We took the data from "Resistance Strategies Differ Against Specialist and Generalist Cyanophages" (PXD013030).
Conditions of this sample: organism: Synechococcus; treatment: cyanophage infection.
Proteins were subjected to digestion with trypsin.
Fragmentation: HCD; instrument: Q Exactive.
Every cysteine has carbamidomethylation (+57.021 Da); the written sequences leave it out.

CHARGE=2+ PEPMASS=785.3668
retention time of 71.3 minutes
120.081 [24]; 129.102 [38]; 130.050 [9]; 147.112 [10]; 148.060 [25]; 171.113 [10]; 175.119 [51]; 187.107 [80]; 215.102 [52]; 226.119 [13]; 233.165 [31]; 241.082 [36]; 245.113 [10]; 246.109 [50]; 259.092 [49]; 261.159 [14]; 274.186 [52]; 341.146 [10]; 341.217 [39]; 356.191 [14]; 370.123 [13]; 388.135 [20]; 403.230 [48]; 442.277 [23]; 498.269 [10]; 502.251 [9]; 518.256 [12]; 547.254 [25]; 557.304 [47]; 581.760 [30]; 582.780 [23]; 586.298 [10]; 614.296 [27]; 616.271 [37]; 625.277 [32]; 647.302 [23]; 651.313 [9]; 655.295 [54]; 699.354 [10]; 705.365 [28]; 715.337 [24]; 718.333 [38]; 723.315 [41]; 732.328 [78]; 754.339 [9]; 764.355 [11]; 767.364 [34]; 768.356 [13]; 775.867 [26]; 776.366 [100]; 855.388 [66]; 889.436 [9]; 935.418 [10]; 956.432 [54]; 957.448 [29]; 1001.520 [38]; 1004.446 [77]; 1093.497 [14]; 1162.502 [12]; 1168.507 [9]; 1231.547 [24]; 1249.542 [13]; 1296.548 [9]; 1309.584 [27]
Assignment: FLSEHTHAEDEVR
P(correct): 0.99
Formula: C67H100N20O24 | Monoisotopic mass: 1568.7219 Da | Explained intensity: 38% | Bond coverage: 10 of 12 | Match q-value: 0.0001 | Order taken from the database: F1-L2, S3-E4
Ion assignments:
imm(F): 120.081
y1: 175.119
a2: 233.165
b2: 261.159
y2: 274.186
y3: 403.230
y4: 518.256
y9^2: 547.254
a5: 586.298
b5: 614.296
y5: 647.302
y11^2: 655.295
b6: 715.337
y6: 718.333
parent-H2O^2: 776.366
y7: 855.388
y8: 956.432
y9: 1093.497
b11: 1296.548
y11: 1309.584